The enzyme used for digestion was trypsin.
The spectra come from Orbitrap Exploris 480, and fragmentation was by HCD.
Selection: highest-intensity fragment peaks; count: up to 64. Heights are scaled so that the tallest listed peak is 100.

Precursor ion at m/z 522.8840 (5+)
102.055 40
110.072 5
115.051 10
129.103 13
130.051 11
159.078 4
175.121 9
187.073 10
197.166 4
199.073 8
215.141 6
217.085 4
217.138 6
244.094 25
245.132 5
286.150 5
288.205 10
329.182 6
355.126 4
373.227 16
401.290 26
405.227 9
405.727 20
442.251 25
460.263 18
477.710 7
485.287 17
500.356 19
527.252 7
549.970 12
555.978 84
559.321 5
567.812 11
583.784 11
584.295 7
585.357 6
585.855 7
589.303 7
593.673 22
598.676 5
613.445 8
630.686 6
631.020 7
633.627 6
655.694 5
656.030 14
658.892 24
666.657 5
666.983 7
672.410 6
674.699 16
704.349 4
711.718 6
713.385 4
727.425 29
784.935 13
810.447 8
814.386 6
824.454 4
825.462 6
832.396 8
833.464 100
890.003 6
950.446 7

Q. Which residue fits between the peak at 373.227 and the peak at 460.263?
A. The gap comes to 87.036. The residue that fits is serine (S), residue mass 87.032.

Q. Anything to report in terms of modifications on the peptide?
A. No modification to report.

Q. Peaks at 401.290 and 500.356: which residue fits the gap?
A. The gap equals 99.066 and corresponds to valine (V), which has a residue mass of 99.068.

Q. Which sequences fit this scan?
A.
  KMLSEGGEIPDHFGRDEVLVILR (0.99)

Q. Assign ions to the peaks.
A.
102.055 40 imm. E
110.072 5 imm. H
115.051 10 int GG
129.103 13 unassigned
130.051 11 unassigned
159.078 4 int EG-CO
175.121 9 y1
187.073 10 int EG
197.166 4 unassigned
199.073 8 int SE-H2O
215.141 6 unassigned
217.085 4 int SE
217.138 6 int ML-CO
244.094 25 int EGG
245.132 5 int ML
286.150 5 b5-H2O^2
288.205 10 y2
329.182 6 unassigned
355.126 4 unassigned
373.227 16 b3
401.290 26 y3
405.227 9 unassigned
405.727 20 unassigned
442.251 25 b4-H2O
460.263 18 b4
477.710 7 unassigned
485.287 17 y12^3
500.356 19 y4
527.252 7 unassigned
549.970 12 unassigned
555.978 84 y14^3
559.321 5 unassigned
567.812 11 unassigned
583.784 11 unassigned
584.295 7 unassigned
585.357 6 y10^2
585.855 7 y10^2 iso1
589.303 7 b5
593.673 22 y15^3
598.676 5 unassigned
613.445 8 y5
630.686 6 unassigned
631.020 7 unassigned
633.627 6 b17^3
655.694 5 y17^3
656.030 14 unassigned
658.892 24 y11^2
666.657 5 b18^3
666.983 7 unassigned
672.410 6 unassigned
674.699 16 y18^3
704.349 4 b19^3
711.718 6 unassigned
713.385 4 unassigned
727.425 29 y12^2
784.935 13 y13^2
810.447 8 unassigned
814.386 6 b8-H2O
824.454 4 y14-H2O^2
825.462 6 unassigned
832.396 8 b8
833.464 100 y14^2
890.003 6 y15^2
950.446 7 unassigned

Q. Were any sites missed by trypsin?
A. Yes, 2; the enzyme did not cut after K1 and R15.

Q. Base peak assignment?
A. m/z 833.464, ion y14^2, the last 14 residues (PDHFGRDEVLVILR), charge 2+.